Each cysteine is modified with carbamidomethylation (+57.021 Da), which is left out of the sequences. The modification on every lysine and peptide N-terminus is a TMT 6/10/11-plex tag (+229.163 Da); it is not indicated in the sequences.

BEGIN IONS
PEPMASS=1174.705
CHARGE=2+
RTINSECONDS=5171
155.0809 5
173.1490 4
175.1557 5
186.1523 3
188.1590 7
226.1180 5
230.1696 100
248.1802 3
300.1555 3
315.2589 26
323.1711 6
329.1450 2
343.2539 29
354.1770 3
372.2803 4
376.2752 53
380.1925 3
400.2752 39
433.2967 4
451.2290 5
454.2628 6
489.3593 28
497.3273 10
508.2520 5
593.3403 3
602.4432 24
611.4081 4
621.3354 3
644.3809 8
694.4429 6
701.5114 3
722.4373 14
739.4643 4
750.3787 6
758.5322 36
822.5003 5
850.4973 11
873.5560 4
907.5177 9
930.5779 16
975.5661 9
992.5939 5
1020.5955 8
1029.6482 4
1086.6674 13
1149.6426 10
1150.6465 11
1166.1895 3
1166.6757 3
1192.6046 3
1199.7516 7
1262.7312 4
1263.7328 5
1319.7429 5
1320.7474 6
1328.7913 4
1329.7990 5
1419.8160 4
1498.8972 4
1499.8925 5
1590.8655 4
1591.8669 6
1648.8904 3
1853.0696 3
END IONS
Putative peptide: LGPPQQGLELGVGDGVLLK
Reliability: 99%
PTMs: only the fixed ones
Chemical formula: C101[13C]8H184N24[15N]2O30
Monoisotopic mass: 2347.3881 Da
Backbone bonds with an ion: 17 of 18
Precursor neutral mass: 2347.395 Da
Identified fragments:
155.08	int. GP
226.12	int. PQ
230.17	whole tag
300.16	int. GLE
315.26	a1
323.17	int. PPQ
329.15	int. GVGD
343.25	b1
354.18	int. PQQ
372.28	a2
376.28	y1
380.19	int. GPPQ
400.28	b2
451.23	int. PPQQ
489.36	y2
497.33	b3
508.25	int. PPQQG
602.44	y3
621.34	int. PPQQGL
694.44	a5
701.51	y4
722.44	b5
758.53	y5
822.50	a6
850.50	b6
873.56	y6
907.52	b7
930.58	y7
1020.60	b8
1029.65	y8
1086.67	y9
1149.64	b9
1150.65	b9 isotope
1166.19	parent-NH3++
1199.75	y10
1262.73	b10
1263.73	b10 isotope
1319.74	b11
1320.75	b11 isotope
1328.79	y11
1329.80	y11 isotope
1498.90	y13
1499.89	y13 isotope
1590.87	b14
1591.87	b14 isotope

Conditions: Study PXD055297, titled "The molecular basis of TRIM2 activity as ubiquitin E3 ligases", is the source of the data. Species listed for the study: Homo sapiens and Mus musculus. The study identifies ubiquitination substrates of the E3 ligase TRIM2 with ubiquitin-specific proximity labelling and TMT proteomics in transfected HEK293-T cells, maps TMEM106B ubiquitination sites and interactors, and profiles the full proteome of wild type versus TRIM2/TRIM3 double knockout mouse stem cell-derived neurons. Conditions of this sample: method: TMT isobaric labelling, high pH reversed-phase fractionation, nanoLC-MS/MS DDA; fraction: fraction 3. Digestion protease: trypsin. Peptides were fragmented with HCD.